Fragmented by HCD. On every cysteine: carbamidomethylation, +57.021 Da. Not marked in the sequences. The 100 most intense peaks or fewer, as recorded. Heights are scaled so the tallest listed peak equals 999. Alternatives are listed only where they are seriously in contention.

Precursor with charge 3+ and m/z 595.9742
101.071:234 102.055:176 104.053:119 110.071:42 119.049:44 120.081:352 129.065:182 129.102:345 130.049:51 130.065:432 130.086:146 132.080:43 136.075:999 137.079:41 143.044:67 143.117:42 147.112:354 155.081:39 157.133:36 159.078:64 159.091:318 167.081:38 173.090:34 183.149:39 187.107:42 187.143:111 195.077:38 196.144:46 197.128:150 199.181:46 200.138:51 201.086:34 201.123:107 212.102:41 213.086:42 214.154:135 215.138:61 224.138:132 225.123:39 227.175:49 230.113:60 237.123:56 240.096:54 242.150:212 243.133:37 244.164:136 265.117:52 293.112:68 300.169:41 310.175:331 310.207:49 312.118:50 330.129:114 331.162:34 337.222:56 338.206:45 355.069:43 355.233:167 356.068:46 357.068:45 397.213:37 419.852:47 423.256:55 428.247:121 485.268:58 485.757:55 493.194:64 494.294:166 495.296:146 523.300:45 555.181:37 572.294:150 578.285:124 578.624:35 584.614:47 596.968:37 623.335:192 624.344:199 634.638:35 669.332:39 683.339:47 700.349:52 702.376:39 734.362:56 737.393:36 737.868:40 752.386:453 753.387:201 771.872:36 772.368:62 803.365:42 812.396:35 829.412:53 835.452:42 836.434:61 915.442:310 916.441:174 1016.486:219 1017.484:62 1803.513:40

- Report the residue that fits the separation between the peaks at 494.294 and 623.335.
  Measured gap 129.041 versus residue mass 129.043: a match to glutamate (E).

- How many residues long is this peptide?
  The peptide has 14 residues.

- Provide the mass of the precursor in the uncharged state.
  1784.901 Da, which is the difference m/z − 1.00728 multiplied by 3.

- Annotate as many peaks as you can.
  147.112  y1
310.175  y2
423.256  y3
494.294  y4
623.335  y5
752.386  y6
915.442  y7
1016.486  y8
829.412  y13^2
242.150  b2
355.233  b3
129.102  y1-H2O
130.086  y1-NH3
734.362  y6-H2O
224.138  b2-H2O
225.123  b2-NH3
337.222  b3-H2O
338.206  b3-NH3
523.300  b4-H2O
624.344  b5-H2O
101.071  a1
214.154  a2
173.090  int EA-CO
199.181  int LI-CO
201.086  int EA
212.102  int TQ-H2O
227.175  int LI
230.113  int TQ
237.123  int TY-CO
265.117  int TY
293.112  int YE
300.169  int IW
312.118  int EEA-H2O
330.129  int EEA
331.162  int TQT
493.194  int YEEA
102.055  immonium E
136.075  immonium Y
159.091  immonium W
137.079  immonium Y+i
753.387  y6+i
916.441  y7+i
1017.484  y8+i

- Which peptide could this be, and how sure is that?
  QLIWTQTYEEALYK, high, 99%